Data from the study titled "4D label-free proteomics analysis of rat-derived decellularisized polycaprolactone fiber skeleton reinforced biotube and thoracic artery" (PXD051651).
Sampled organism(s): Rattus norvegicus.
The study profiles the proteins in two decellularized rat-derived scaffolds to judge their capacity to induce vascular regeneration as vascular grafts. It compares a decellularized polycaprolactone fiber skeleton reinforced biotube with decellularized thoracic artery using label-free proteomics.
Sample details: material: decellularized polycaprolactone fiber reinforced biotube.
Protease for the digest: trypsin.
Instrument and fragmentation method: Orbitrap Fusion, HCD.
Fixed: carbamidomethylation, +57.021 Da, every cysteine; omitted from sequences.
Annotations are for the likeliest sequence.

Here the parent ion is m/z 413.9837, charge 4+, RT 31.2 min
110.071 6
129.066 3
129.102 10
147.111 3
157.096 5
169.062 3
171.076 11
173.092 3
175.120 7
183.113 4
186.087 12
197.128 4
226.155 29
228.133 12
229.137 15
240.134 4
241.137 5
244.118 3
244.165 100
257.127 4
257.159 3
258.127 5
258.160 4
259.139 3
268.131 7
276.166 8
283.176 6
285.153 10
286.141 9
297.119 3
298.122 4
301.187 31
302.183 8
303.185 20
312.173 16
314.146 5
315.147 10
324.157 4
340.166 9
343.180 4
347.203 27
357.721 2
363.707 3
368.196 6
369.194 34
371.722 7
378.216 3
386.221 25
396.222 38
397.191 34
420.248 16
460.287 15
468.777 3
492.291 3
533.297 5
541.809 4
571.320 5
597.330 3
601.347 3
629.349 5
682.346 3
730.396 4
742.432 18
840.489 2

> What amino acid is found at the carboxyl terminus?
R = arginine.

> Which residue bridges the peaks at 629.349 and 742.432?
The residue mass of leucine or isoleucine (L/I) is 113.084, which matches the gap of 113.083.

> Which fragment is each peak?
175.120 -> y1, 276.166 -> y2, 347.203 -> y3, 460.287 -> y4, 492.291 -> b4, 629.349 -> b5, 742.432 -> b6, 371.722 -> b6++, 420.248 -> b7++, 468.777 -> b8++, 533.297 -> b9++, 597.330 -> b10++, 258.160 -> y2-H2O, 259.139 -> y2-NH3, 571.320 -> y5-NH3, 110.071 -> imm(H)

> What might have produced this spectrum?
  LQLHHLPPEQLATR (0.90)

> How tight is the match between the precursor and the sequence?
A theoretical m/z of 413.9862 puts the error at -6.1 ppm.

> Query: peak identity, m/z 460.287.
Identity of m/z 460.287: y4 - the last 4 residues (LATR), charge 1+.